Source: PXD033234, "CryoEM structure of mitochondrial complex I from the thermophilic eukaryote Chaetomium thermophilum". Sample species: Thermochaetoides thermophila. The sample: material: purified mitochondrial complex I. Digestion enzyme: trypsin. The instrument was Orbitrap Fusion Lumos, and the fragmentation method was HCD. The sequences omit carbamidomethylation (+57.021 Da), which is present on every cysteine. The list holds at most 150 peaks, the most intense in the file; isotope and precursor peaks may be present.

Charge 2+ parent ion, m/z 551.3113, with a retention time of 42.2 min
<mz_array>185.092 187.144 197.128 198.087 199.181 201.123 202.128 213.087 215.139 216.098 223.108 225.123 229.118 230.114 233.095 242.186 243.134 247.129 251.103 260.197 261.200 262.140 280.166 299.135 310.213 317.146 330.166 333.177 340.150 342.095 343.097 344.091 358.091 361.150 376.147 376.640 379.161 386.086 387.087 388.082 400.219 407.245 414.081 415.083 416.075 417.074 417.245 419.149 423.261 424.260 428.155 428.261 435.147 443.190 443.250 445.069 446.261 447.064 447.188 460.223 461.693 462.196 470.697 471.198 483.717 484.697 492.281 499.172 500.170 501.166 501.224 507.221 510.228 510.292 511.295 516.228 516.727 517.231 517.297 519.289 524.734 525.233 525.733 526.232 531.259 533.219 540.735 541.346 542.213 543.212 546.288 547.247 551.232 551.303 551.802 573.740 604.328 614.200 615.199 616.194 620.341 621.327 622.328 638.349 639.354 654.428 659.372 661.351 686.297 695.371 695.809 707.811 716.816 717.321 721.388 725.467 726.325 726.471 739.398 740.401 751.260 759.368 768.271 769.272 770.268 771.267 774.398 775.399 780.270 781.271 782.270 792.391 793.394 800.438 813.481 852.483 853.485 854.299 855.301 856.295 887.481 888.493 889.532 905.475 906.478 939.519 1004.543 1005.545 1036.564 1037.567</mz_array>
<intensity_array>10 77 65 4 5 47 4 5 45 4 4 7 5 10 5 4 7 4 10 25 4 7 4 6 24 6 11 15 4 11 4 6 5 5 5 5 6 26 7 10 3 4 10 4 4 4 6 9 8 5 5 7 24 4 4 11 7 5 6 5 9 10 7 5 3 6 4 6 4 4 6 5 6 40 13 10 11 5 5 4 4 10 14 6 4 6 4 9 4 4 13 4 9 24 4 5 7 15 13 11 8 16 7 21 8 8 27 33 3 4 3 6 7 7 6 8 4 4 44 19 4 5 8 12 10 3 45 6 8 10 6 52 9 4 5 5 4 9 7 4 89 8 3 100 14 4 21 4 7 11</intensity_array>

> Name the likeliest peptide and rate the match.
TLLDIEIER - high, 99%

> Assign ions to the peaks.
a2 at 187.144, b2-H2O at 197.128, b2 at 215.139, b3-H2O at 310.213, y3-NH3 at 400.219, y3 at 417.245, b4 at 443.250, y4 at 546.288, y5 at 659.372, y6 at 774.398, y6 isotope at 775.399, y7 at 887.481, y7 isotope at 888.493

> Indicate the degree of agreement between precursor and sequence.
Theory gives m/z 551.3111; the error is then +0.3 ppm.

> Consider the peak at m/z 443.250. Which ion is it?
The signal at m/z 443.250 corresponds to b4, namely the first 4 residues (TLLD), charge 1+.